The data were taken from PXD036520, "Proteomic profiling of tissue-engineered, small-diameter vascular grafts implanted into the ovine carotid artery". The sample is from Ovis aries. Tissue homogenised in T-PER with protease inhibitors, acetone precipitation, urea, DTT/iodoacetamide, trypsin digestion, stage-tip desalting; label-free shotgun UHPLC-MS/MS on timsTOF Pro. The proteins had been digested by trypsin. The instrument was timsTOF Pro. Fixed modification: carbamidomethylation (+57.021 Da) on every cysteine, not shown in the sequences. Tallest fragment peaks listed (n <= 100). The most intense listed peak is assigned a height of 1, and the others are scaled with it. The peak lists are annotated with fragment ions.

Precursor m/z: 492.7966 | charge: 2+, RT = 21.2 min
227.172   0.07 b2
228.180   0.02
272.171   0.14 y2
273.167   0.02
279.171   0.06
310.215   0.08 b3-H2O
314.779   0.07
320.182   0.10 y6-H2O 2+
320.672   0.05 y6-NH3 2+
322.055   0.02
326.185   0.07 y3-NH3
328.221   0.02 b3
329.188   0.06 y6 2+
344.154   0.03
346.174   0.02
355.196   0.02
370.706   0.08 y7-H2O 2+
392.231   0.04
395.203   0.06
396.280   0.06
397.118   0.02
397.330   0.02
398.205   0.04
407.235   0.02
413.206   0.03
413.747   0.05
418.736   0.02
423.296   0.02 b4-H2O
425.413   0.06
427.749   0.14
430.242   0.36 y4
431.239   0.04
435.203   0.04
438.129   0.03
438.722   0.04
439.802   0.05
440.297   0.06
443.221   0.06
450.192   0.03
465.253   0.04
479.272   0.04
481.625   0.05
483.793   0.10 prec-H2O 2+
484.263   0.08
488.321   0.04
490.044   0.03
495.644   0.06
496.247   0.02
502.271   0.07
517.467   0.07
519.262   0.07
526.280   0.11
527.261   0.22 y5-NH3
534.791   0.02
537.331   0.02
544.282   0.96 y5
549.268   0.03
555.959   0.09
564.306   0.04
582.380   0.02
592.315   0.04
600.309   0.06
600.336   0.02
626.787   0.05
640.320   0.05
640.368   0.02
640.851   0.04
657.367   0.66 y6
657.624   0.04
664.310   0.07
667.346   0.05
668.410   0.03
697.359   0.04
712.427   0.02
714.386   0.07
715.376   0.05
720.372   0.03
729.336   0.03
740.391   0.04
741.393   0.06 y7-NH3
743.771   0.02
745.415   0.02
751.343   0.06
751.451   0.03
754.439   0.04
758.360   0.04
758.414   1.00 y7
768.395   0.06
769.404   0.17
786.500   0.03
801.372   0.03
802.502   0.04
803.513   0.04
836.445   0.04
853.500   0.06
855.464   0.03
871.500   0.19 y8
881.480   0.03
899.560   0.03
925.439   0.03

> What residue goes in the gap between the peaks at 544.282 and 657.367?
Gap: 113.085 | Match: leucine or isoleucine (L/I) | Residue mass: 113.084

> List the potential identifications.
LLTLNSAPR (prob. 0.99)

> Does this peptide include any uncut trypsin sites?
Missed sites: 0.

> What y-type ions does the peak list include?
y2, y4, y5, y6, y7 and y8.

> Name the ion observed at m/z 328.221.
Ion b3 is the peak at m/z 328.221: the first 3 residues (LLT), charge 1+.